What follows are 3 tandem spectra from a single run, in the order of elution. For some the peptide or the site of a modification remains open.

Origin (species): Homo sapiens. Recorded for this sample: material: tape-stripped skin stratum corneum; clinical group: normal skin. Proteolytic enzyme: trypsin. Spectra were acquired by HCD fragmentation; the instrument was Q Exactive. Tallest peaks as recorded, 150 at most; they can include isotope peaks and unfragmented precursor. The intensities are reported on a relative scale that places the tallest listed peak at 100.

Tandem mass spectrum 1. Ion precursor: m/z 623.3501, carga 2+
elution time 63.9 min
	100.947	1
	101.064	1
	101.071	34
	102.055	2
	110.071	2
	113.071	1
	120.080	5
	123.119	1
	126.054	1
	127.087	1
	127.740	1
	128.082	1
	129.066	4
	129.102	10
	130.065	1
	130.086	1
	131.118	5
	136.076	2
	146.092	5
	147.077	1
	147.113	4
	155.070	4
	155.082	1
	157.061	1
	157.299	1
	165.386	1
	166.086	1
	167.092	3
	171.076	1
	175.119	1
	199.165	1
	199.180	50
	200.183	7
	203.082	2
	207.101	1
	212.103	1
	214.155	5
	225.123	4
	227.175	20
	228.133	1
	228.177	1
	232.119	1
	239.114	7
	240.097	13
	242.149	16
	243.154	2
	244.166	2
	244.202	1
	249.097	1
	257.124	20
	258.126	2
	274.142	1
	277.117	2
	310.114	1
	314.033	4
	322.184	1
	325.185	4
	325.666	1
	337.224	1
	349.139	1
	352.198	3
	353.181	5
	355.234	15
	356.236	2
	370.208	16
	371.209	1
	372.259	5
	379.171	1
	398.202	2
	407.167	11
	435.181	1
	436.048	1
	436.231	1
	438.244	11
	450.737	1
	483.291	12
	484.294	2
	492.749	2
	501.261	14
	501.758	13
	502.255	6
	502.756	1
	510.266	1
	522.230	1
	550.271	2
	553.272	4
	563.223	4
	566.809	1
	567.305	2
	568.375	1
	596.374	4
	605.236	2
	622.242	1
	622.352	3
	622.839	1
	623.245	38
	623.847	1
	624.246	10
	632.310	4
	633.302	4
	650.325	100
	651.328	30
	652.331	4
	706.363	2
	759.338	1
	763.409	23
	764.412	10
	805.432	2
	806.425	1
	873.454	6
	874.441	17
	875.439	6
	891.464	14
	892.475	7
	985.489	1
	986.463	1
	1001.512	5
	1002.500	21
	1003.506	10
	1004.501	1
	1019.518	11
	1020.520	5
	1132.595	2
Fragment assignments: y5 at 650.325 | a2 at 199.180 | Q immonium at 101.071 | y5 iso1 at 651.328 | y6 at 763.409 | y8-17 at 1002.500 | b2 at 227.175 | int(QQ) at 257.124 | y7-17 at 874.441 | int(LQ) at 242.149 | int(LQQ) at 370.208 | b3 at 355.234 | y7 at 891.464 | y8-18^2 at 501.261 | b4 at 483.291 | y3 at 438.244 | y8 at 1019.518 | int(PDH[+57.0215]) at 407.167 | y6 iso1 at 764.412 | y1-18 at 129.102 | y8-17 iso1 at 1003.506 | y7 iso1 at 892.475 | a2 iso1 at 200.183 | y7-18 at 873.454 | y7-17 iso1 at 875.439 | y8-18 at 1001.512 | int(LQ-28) at 214.155 | y8 iso1 at 1020.520 | y5 iso2 at 652.331 | y5-18 at 632.310 | y5-17 at 633.302 | y4 at 553.272 | b5 at 596.374 | y1 at 147.113 | b4 iso1 at 484.294 | y2 at 244.166 | b3 iso1 at 356.236 | int(QQ) iso1 at 258.126 | H immonium at 110.071 | y9 at 1132.595 | int(LQ) iso1 at 243.154 | y9^2 at 566.809 | y8-17 iso2 at 1004.501 | int(DH[+57.0215]) at 310.114 | b2 iso1 at 228.177 | y5^2 at 325.666 | b3-18 at 337.224 | y1-17 at 130.086 | y8^2 at 510.266 | int(LQQ) iso1 at 371.209
Potential peptides:
  ILQQIPDH[+57.0215]PK, 0.75

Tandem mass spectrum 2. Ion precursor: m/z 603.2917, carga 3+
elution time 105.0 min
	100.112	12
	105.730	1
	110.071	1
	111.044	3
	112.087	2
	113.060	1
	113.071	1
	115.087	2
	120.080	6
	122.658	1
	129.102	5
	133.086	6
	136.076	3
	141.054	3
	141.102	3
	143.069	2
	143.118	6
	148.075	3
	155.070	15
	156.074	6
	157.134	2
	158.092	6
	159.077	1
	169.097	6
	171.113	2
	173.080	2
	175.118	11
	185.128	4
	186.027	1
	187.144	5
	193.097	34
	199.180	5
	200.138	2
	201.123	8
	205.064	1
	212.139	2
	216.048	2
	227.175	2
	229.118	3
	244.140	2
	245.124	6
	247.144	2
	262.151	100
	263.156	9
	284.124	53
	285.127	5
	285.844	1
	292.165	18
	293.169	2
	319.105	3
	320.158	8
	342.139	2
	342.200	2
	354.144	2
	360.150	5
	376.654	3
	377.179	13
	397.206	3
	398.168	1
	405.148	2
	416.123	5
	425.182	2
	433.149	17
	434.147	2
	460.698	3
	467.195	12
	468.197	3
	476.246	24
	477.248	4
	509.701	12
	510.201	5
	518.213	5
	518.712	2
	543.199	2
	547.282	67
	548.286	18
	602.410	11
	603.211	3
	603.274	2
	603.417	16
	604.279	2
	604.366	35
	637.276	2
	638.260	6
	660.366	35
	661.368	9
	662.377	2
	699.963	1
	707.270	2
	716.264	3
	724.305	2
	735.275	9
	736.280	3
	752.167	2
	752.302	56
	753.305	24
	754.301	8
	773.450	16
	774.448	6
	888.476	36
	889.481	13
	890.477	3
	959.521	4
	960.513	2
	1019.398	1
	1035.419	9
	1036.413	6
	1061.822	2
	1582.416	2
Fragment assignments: y2 at 262.151 | y5 at 547.282 | b6 at 752.302 | int(PAD) at 284.124 | y8 at 888.476 | y6 at 660.366 | a1 at 193.097 | y4 at 476.246 | b6 iso1 at 753.305 | a2 at 292.165 | y5 iso1 at 548.286 | int(M[+15.9949]GNN) at 433.149 | y7 at 773.450 | y8 iso1 at 889.481 | y3 at 377.179 | b3 at 467.195 | y1 at 175.118 | b6-17 at 735.275 | y2 iso1 at 263.156 | b9 at 1035.419 | y6 iso1 at 661.368 | int(DL-28) at 201.123 | b2 at 320.158 | int(PA) at 169.097 | y1-17 at 158.092 | b5 at 638.260 | y7 iso1 at 774.448 | int(AV-28) at 143.118 | y2-17 at 245.124 | int(PAD) iso1 at 285.127 | y3-17 at 360.150 | int(LL-28) at 199.180 | y4 iso1 at 477.248 | int(LA) at 185.128 | y9 at 959.521 | b3 iso1 at 468.197 | y8 iso2 at 890.477 | int(DL) at 229.118 | int(M[+15.9949]GN) at 319.105 | int(PADL) at 397.206 | b6-17 iso1 at 736.280 | int(PA-28) at 141.102 | Y immonium at 136.076 | a6 at 724.305 | int(LL) at 227.175 | int(AV) at 171.113 | int(LA-28) at 157.134 | a2 iso1 at 293.169 | R-17 immonium at 112.087 | int(DLL) at 342.200 | y6 iso2 at 662.377 | y2-18 at 244.140 | int(M[+15.9949]G) at 205.064 | int(NPAD) at 398.168
Potential peptides:
  [+57.0215]-YVM[+15.9949]GNNPADLLAVDSR, 0.70

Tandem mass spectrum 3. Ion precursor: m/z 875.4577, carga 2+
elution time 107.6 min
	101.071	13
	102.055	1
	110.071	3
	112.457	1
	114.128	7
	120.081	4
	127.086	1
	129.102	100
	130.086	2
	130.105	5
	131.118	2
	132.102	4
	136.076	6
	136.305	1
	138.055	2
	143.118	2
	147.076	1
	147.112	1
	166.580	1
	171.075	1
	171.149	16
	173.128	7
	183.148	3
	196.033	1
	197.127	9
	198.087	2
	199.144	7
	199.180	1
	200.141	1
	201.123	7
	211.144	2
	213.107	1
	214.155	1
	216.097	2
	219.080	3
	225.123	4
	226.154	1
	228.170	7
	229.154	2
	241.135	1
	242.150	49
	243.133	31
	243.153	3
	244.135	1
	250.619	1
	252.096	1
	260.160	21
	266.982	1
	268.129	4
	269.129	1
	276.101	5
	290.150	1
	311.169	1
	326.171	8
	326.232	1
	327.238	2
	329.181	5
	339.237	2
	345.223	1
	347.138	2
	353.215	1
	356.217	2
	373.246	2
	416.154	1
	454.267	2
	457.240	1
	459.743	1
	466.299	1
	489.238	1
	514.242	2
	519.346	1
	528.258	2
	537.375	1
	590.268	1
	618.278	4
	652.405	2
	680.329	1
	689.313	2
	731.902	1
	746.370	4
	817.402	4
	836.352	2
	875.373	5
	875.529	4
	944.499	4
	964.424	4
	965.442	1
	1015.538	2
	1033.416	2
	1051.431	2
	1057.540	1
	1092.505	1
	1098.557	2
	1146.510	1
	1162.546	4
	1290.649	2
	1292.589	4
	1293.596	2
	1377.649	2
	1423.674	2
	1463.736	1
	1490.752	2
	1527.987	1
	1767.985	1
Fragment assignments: y2-18 at 242.150 | y2-17 at 243.133 | y2 at 260.160 | a2 at 171.149 | Q immonium at 101.071 | int(PLD) at 326.171 | b2 at 199.144 | Y immonium at 136.076 | int(QSL) at 329.181 | y1 at 132.102 | int(PLDYE) at 618.278 | b8 at 944.499 | y14-17^2 at 817.402 | y2-18 iso1 at 243.153 | int(PLDYEA) at 689.313 | int(KPLD) at 454.267 | b6 at 652.405 | y3 at 373.246 | b13 at 1490.752 | y12 at 1423.674 | int(AM[+15.9949]Q) at 347.138 | y3-17 at 356.217 | b9 at 1015.538 | int(KPL) at 339.237 | b3 at 327.238 | b11 at 1290.649 | E immonium at 102.055 | y2-17 iso1 at 244.135 | b12-18^2 at 680.329 | int(QSL-18) at 311.169 | b5 at 537.375 | int(QSLQ) at 457.240
Potential peptides:
  VVKPLDYEAM[+15.9949]QSLQL, 0.99
Chemical formula: C78H128N18O25S | Specificity: one end was not made by the enzyme | Order not shown by the fragments: P4-L5, Y7-E8, M10-Q11